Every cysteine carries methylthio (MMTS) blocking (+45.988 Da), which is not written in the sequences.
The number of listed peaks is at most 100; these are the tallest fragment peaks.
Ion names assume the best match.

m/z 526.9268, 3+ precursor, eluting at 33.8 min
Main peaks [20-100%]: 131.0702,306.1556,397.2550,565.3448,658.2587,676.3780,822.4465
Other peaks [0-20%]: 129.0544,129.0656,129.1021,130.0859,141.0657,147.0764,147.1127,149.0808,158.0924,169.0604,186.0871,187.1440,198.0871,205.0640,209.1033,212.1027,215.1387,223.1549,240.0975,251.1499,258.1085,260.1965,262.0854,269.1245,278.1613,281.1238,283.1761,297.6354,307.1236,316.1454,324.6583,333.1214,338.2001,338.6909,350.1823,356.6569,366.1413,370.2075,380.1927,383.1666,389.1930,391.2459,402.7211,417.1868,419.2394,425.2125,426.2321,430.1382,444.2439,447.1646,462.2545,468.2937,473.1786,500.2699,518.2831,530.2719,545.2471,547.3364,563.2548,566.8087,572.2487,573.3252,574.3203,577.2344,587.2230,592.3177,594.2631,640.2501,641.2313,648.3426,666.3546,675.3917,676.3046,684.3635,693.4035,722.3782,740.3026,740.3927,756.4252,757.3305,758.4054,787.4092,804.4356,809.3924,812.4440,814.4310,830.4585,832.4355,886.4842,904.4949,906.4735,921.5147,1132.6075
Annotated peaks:
* 147.11 = y1 +K
* 260.20 = y2 +L
* 397.26 = y3 +H
* 468.29 = y4 +A
* 565.34 = y5 +P
* 283.18 = y5 2+
* 693.40 = y6 +Q
* 822.45 = y7 +E
* 921.51 = y8 +V
* 518.28 = y9 2+ +N
* 1132.61 = y10 +P
* 566.81 = y10 2+
* 186.09 = b2 +AN
* 333.12 = b3 +M[+15.9949]
* 447.16 = b5 +GG
* 658.26 = b7 +PN
* 757.33 = b8 +V
* 129.10 = y1-H2O
* 130.09 = y1-NH3
* 676.38 = y6-NH3
* 338.69 = y6-NH3 2+
* 804.44 = y7-H2O
* 402.72 = y7-H2O 2+
* 904.49 = y8-NH3
* 169.06 = b2-NH3
* 269.12 = b3-CH4SO
* 383.17 = b5-CH4SO
* 430.14 = b5-NH3
* 594.26 = b7-CH4SO
* 640.25 = b7-H2O
* 641.23 = b7-NH3
* 740.30 = b8-NH3
* 158.09 = a2
* 205.06 = internal M[+15.9949]G
* 209.10 = internal AH
* 212.10 = internal PN
* 223.15 = internal HL-CO
* 240.10 = internal EQ-H2O
* 251.15 = internal HL
* 258.11 = internal EQ
* 262.09 = internal NM[+15.9949]
* 306.16 = internal PAH
* 419.24 = internal PAHL
Possible identities:
1. ANM[+15.9949]GGPNVEQPAHLK - very strong
Formula: C66H107N21O22S; Mass error: -2.2 ppm; Matched intensity: 58%; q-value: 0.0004; Organism: Marchantia polymorpha; Neutral mass: 1577.759 Da; Peptide ends: one end was not made by the enzyme; Residues the ladder does not order: A1-N2

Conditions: The biological source of the sample is Marchantia polymorpha. Digestion was done with trypsin. The fragmentation method was HCD, and the measurements were made on Orbitrap Exploris 480.